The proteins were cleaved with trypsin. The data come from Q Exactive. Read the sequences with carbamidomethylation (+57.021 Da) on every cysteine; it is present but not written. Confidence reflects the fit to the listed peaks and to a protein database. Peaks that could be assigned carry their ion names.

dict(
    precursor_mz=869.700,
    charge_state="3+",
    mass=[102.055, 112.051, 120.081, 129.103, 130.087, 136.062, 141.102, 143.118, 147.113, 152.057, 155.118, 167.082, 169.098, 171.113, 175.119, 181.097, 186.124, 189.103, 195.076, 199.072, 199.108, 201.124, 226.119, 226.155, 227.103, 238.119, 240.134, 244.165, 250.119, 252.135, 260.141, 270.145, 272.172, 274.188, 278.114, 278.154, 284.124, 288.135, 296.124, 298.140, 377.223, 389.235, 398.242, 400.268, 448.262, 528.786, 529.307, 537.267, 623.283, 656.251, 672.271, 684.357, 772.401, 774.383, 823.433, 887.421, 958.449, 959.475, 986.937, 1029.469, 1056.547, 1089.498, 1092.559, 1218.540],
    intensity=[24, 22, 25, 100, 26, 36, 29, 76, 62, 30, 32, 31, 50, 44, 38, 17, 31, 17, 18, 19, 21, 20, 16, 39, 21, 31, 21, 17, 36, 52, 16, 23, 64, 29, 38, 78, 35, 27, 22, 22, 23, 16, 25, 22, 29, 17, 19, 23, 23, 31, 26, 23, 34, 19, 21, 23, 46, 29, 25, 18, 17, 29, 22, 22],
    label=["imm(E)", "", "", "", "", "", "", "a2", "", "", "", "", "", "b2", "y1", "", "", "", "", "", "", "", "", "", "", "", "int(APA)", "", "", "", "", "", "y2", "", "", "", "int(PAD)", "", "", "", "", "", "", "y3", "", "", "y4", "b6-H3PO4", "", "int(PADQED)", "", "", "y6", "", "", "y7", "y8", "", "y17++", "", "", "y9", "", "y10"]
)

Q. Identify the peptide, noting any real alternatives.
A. AVES(ph)PAPADQEDVEMADNEEKPR - 0.99

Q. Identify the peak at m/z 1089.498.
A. The peak at m/z 1089.498 comes from y9, that is, the last 9 residues (MADNEEKPR), charge 1+.

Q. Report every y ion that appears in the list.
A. y1, y2, y3, y4, y6, y7, y8, y9, y10 and y17.